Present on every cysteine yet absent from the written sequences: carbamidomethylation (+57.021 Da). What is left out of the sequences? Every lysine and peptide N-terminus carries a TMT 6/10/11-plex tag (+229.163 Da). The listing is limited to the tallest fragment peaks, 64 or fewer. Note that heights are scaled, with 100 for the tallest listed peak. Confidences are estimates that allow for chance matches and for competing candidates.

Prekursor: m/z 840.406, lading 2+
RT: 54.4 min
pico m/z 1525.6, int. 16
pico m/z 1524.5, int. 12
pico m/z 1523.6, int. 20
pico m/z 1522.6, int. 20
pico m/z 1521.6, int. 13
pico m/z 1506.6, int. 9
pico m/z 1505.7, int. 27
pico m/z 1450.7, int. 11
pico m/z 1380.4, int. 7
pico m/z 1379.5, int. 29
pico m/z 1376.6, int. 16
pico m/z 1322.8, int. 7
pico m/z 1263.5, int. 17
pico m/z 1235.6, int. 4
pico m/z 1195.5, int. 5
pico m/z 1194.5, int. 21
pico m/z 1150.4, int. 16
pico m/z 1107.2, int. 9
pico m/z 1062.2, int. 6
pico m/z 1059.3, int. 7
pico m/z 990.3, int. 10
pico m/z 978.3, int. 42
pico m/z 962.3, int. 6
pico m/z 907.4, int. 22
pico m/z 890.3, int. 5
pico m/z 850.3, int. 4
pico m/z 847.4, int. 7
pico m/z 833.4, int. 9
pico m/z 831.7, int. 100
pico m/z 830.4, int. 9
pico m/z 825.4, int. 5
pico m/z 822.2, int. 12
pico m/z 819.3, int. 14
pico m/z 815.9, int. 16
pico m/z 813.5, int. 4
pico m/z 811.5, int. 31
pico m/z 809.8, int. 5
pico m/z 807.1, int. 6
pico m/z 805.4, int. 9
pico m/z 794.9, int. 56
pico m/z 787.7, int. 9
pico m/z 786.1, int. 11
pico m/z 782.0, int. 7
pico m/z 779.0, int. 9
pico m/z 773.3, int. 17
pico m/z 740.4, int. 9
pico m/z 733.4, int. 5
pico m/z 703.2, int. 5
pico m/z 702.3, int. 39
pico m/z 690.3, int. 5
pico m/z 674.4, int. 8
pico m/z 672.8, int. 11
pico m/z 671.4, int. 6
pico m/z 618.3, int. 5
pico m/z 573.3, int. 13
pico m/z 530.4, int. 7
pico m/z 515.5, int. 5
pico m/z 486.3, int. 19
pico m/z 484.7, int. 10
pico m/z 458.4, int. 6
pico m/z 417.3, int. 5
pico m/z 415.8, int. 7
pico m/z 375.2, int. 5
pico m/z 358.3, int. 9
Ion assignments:
y3: 417.3
y4: 530.4
y5: 690.3
y6: 850.3
y7: 907.4
y8: 978.3
y10: 1194.5
y12: 1379.5
b2: 358.3
b3: 486.3
b4: 573.3
b5: 702.3
b6: 773.3
b7: 830.4
b8: 990.3
b9: 1150.4
b10: 1263.5
b11: 1376.6
b12: 1505.7
y6-NH3: 833.4
y7-NH3: 890.3
a3: 458.4
a5: 674.4
a8: 962.3
precursor-H2O 2+: 831.7
b5 isotope: 703.2
y10 isotope: 1195.5
y12 isotope: 1380.4
b12 isotope: 1506.6
Top candidate: AGQSEAGCCLLER, probability 0.99
Elemental formula: C64[13C]4H115N20[15N]O24S2
Theoretical neutral mass: 1678.7970 Da
Explained intensity: 56%
Backbone bonds with an ion: 12 of 12
From protein: Kelch-like protein 26 (Klhl26, Q8BGY4)
Stretches of unproven order: none

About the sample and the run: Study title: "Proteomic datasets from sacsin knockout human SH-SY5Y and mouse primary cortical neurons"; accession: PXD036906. The biological material was derived from Mus musculus. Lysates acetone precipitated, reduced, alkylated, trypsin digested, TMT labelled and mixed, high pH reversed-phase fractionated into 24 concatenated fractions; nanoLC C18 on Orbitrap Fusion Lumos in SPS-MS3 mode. The proteins were cleaved with trypsin. The technique used to fragment the peptides was CID. Fragment m/z values are accurate only to about 0.5.